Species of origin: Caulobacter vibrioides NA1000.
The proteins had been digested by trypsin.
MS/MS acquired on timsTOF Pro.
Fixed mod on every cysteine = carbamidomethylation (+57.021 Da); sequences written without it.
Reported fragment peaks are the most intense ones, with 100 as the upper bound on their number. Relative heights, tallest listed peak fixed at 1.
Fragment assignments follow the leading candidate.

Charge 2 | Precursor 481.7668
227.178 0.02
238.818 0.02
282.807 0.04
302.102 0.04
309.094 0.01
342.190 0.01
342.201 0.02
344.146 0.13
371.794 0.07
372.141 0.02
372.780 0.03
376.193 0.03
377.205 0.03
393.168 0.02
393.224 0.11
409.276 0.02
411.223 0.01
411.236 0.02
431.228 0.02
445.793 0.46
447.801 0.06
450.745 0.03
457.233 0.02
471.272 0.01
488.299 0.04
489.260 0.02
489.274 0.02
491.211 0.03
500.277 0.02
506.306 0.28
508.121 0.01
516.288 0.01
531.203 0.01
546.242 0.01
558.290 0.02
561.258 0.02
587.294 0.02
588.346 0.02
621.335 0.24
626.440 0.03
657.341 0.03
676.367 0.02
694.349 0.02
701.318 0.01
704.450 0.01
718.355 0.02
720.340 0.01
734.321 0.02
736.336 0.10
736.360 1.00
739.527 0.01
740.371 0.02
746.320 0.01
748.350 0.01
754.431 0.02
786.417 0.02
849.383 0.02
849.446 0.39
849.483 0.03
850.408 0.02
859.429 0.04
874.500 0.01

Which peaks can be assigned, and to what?
393.224: y3, 506.306: y4, 621.335: y5, 736.360: y6, 849.446: y7, 227.178: b2, 342.201: b3, 457.233: b4, 376.193: y3-NH3, 488.299: y4-H2O, 718.355: y6-H2O, 344.146: internal LDD, 491.211: internal DDLF

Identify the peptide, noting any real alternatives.
LLDDLFAR (prob. 99%)

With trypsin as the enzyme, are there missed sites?
None.